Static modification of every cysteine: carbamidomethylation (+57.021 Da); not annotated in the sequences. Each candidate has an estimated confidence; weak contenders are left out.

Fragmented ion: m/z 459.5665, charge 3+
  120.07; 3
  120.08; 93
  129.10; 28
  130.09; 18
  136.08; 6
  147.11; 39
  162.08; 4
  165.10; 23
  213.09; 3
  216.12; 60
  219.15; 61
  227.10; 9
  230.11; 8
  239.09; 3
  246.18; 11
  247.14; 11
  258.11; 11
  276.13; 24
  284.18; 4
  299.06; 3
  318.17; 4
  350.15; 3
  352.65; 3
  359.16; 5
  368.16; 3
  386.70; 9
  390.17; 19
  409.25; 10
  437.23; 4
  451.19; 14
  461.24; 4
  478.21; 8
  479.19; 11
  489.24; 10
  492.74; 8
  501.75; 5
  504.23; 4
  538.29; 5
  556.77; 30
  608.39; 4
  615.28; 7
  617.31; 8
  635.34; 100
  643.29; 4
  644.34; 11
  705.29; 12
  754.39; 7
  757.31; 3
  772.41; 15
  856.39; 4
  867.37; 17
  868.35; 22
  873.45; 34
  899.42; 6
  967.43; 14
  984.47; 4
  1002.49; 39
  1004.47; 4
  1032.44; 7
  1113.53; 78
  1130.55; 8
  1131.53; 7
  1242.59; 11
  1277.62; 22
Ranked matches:
* VFQETHPEYVK | 0.99
Modifications: none
Formula: C64H93N15O19
Monoisotopic mass: 1375.6772 Da
Mass error: +0.3 ppm
Explained intensity: 72%
Source protein: maleylacetoacetate isomerase (LOC113492549, A0A7E5VC18)
Location: 220-230
Species: Trichoplusia ni
Observed mass: 1375.678 Da
Residues the ladder does not order: none
Marked peaks:
m/z 147.11: y1
m/z 246.18: y2
m/z 409.25: y3
m/z 538.29: y4
m/z 635.34: y5
m/z 318.17: y5²⁺
m/z 772.41: y6
m/z 386.70: y6²⁺
m/z 873.45: y7
m/z 437.23: y7²⁺
m/z 1002.49: y8
m/z 501.75: y8²⁺
m/z 1130.55: y9
m/z 1277.62: y10
m/z 247.14: b2
m/z 129.10: y1-H2O
m/z 130.09: y1-NH3
m/z 754.39: y6-H2O
m/z 984.47: y8-H2O
m/z 492.74: y8-H2O²⁺
m/z 1113.53: y9-NH3
m/z 556.77: y9-H2O²⁺
m/z 219.15: a2
m/z 227.10: internal PE
m/z 230.11: internal QE-CO
m/z 258.11: internal QE
m/z 276.13: internal FQ
m/z 350.15: internal ETH-H2O
m/z 359.16: internal QET
m/z 368.16: internal ETH
m/z 390.17: internal PEY
m/z 489.24: internal PEYV
m/z 120.08: imm(F)
m/z 136.08: imm(Y)

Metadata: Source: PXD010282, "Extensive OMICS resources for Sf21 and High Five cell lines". Species in the dataset: Spodoptera frugiperda and Trichoplusia ni. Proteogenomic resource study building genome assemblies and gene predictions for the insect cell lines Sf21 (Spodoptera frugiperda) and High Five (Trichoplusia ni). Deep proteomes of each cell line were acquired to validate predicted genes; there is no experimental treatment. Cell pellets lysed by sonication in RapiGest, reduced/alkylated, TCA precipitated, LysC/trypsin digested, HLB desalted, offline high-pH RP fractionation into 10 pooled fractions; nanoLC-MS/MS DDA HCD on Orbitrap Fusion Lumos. Digested with trypsin. Multiply charged fragments may be listed at their singly charged m/z, since the data were charge-deconvoluted.